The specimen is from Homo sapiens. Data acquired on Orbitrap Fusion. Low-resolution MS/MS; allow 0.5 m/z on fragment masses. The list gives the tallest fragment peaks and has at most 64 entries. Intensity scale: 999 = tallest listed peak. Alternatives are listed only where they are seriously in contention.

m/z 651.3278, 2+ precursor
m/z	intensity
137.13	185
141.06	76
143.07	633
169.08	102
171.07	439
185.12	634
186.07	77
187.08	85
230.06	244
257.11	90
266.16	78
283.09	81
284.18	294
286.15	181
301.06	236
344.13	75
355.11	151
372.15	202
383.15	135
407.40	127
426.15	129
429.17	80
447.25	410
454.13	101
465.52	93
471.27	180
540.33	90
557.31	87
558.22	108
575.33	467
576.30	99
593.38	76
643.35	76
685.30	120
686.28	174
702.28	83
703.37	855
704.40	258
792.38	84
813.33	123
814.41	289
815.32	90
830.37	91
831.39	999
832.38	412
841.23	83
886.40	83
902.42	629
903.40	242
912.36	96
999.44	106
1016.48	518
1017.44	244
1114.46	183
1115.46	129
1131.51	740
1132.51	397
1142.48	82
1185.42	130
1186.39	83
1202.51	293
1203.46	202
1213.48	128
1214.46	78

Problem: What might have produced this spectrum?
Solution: VADNAQQQYVR[Label:13C(6)15N(4)] [99%]

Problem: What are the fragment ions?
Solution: [(143.07, "a2"), (171.07, "b2"), (185.12, "y1"), (266.16, "y2-18"), (284.18, "y2"), (286.15, "b3"), (372.15, "a4"), (383.15, "b4-17"), (429.17, "y3-18"), (447.25, "y3"), (454.13, "b5-17"), (471.27, "b5"), (557.31, "y4-18"), (558.22, "y4-17"), (575.33, "y4"), (576.30, "y4 M+1"), (685.30, "y5-18"), (686.28, "y5-17"), (703.37, "y5"), (704.40, "y5 M+1"), (814.41, "y6-17"), (815.32, "y6-17 M+1"), (831.39, "y6"), (832.38, "y6 M+1"), (902.42, "y7"), (903.40, "y7 M+1"), (999.44, "y8-17"), (1016.48, "y8"), (1017.44, "y8 M+1"), (1114.46, "y9-17"), (1115.46, "y9-17 M+1"), (1131.51, "y9"), (1132.51, "y9 M+1"), (1202.51, "y10"), (1203.46, "y10 M+1")]

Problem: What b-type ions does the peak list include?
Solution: b2, b3 and b5.

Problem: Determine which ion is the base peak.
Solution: The ion at m/z 831.39 is y6, corresponding to the last 6 residues (QQQYVR), charge 1+.

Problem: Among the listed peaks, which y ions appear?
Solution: y1, y2, y3, y4, y5, y6, y7, y8, y9 and y10.

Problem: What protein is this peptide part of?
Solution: ATP-dependent RNA helicase DDX54 (DDX54, Q8TDD1), residues 511 to 521.